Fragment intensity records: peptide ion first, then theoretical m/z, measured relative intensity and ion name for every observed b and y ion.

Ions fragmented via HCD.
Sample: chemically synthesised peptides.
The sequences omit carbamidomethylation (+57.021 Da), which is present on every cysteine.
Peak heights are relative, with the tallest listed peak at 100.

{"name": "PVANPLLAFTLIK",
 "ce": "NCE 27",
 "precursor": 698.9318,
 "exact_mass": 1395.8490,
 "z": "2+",
 "x": [1015.655, 1200.735, 382.208, 197.128, 1129.698, 268.166, 692.434, 508.331, 805.518, 1299.803, 918.602, 147.113, 260.197, 705.429, 621.397, 1024.583, 474.329, 565.353, 479.261, 592.345],
 "i": [100, 70, 59, 53, 29, 28, 23, 19, 14, 9, 9, 9, 8, 7, 7, 5, 5, 4, 3, 3],
 "label": ["y9", "y11", "b4", "b2", "y10", "b3", "y6", "y9++", "y7", "y12", "y8", "y1", "y2", "b7", "y5", "b10", "y4", "y10++", "b5", "b6"]}

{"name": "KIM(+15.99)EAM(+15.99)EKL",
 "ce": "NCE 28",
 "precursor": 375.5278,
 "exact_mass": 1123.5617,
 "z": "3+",
 "x": [536.275, 518.264, 389.222, 260.197, 132.102, 589.301, 242.186, 195.114, 259.636, 268.641, 607.312],
 "i": [100, 100, 64, 46, 28, 28, 18, 17, 14, 9, 8],
 "label": ["y4", "b4", "b3", "y2", "y1", "b5", "b2", "b3++", "b4++", "y4++", "y5"]}

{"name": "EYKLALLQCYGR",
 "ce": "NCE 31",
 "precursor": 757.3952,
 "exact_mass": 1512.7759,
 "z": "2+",
 "x": [980.498, 1093.582, 796.377, 909.461, 683.293, 611.342, 534.292, 555.234, 605.329, 1221.677, 692.874, 421.208, 718.413, 232.140, 395.204, 175.119, 293.113, 831.497, 959.556, 455.234, 398.692, 547.295, 1119.587],
 "i": [100, 65, 59, 58, 37, 36, 29, 18, 14, 9, 8, 7, 7, 6, 6, 5, 5, 3, 1, 1, 1, 1, 1],
 "label": ["y8", "y9", "y6", "y7", "y5", "y10++", "b4", "y4", "b5", "y10", "y11++", "b3", "b6", "y2", "y3", "y1", "b2", "b7", "b8", "y7++", "y6++", "y9++", "b9"]}

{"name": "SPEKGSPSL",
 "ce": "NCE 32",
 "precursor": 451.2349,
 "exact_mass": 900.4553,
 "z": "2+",
 "x": [586.283, 132.102, 407.719, 770.368, 185.092, 342.172, 717.378, 316.187, 499.251, 385.688, 219.134, 683.336, 588.335, 442.230, 814.430, 314.135, 293.645],
 "i": [100, 95, 68, 61, 61, 50, 47, 40, 35, 25, 24, 24, 19, 19, 16, 15, 14],
 "label": ["b6", "y1", "y8++", "b8", "b2", "b7++", "y7", "y3", "b5", "b8++", "y2", "b7", "y6", "b4", "y8", "b3", "b6++"]}

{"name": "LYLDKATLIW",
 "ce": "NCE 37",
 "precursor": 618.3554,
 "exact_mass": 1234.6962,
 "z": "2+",
 "x": [205.097, 277.155, 805.445, 918.529, 704.398, 318.181, 505.266, 633.361, 390.239, 959.556, 846.472, 731.445, 1031.614, 1122.619, 403.226],
 "i": [100, 55, 39, 31, 24, 21, 11, 11, 10, 6, 5, 3, 3, 1, 1],
 "label": ["y1", "b2", "b7", "b8", "b6", "y2", "b4", "b5", "b3", "y8", "y7", "y6", "b9", "y9", "b7++"]}

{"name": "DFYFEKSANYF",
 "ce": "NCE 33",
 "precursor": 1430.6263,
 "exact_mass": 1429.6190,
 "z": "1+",
 "x": [426.166, 263.103, 917.404, 573.234, 729.357, 702.277, 988.441, 858.399, 1102.484, 830.372, 329.150, 1005.468, 1265.547, 1168.531, 443.193, 601.262],
 "i": [100, 53, 23, 22, 20, 15, 10, 6, 5, 3, 3, 3, 2, 1, 1, 1],
 "label": ["b3", "b2", "b7", "b4", "y6", "b5", "b8", "y7", "b9", "b6", "y2", "y8", "b10", "y9", "y3", "y5"]}

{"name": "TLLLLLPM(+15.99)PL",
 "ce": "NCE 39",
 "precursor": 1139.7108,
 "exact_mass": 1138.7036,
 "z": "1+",
 "x": [215.139, 328.223, 229.155, 441.307, 376.190, 473.243],
 "i": [100, 98, 66, 16, 7, 3],
 "label": ["b2", "b3", "y2", "b4", "y3", "y4"]}

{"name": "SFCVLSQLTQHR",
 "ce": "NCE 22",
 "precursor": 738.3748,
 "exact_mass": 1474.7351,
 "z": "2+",
 "x": [869.459, 621.325, 982.543, 607.291, 541.284, 395.138, 494.207, 312.178, 1081.611, 782.427, 440.236, 654.368, 175.119, 1301.631, 935.466, 435.233, 235.108, 1241.642, 694.323, 822.381, 1036.513, 1164.572],
 "i": [100, 73, 70, 53, 39, 37, 36, 35, 32, 29, 22, 22, 21, 19, 18, 15, 14, 13, 6, 5, 5, 5],
 "label": ["y7", "y10++", "y8", "b5", "y4", "b3", "b4", "y2", "y9", "y6", "y3", "y5", "y1", "b11", "b8", "y7++", "b2", "y10", "b6", "b7", "b9", "b10"]}

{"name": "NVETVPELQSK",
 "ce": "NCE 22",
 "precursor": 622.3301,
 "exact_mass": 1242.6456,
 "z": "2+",
 "x": [701.383, 1030.542, 214.119, 901.499, 343.161, 800.451, 543.277, 444.209, 604.330, 147.113, 515.774, 234.145],
 "i": [100, 62, 51, 30, 23, 19, 18, 16, 12, 10, 6, 3],
 "label": ["y6", "y9", "b2", "y8", "b3", "y7", "b5", "b4", "y5", "y1", "y9++", "y2"]}

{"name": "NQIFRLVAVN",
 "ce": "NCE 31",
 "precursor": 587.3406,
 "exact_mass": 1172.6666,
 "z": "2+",
 "x": [133.061, 942.552, 243.109, 931.572, 818.488, 871.515, 1041.620, 232.129, 772.446, 356.193, 386.727, 436.261, 659.362, 471.780, 330.185, 671.420, 303.166, 521.314, 503.261, 402.235],
 "i": [100, 82, 62, 50, 41, 38, 34, 32, 17, 16, 14, 11, 11, 9, 8, 8, 7, 2, 1, 1],
 "label": ["y1", "b8", "b2", "y8", "y7", "b7", "b9", "y2", "b6", "b3", "b6++", "b7++", "b5", "b8++", "b5++", "y6", "y3", "b9++", "b4", "y4"]}

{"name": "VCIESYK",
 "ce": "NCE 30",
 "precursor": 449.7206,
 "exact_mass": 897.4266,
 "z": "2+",
 "x": [799.365, 639.335, 260.106, 147.113, 526.251, 397.208, 400.186, 310.176, 373.190],
 "i": [100, 93, 40, 36, 33, 32, 23, 12, 2],
 "label": ["y6", "y5", "b2", "y1", "y4", "y3", "y6++", "y2", "b3"]}

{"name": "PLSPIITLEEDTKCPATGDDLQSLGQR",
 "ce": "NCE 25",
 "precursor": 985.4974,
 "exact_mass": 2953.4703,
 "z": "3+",
 "x": [1357.671, 211.144, 873.926, 1372.674, 679.339, 799.411, 759.354, 298.176, 1088.533, 1167.547, 1208.641, 801.458, 1189.581, 1060.482, 916.485, 1517.701, 1117.024, 560.315, 823.402, 883.456, 360.199, 621.397, 995.960, 931.439, 1224.090, 175.119, 688.374, 1437.784, 1077.517, 722.445, 1020.004, 508.313, 933.979, 1093.614],
 "i": [100, 79, 73, 59, 58, 54, 51, 49, 42, 40, 34, 33, 31, 30, 30, 28, 26, 25, 21, 21, 20, 18, 17, 17, 17, 17, 14, 11, 11, 11, 11, 10, 10, 8],
 "label": ["y13", "b2", "y16++", "y25++", "y13++", "b14++", "y14++", "b3", "y10", "y21++", "b11", "y7", "y11", "y19++", "y8", "y14", "y20++", "y5", "y15++", "b16++", "y3", "b6", "y18++", "y17++", "y22++", "y1", "y6", "b13", "b20++", "b7", "b19++", "b5", "b17++", "b10"]}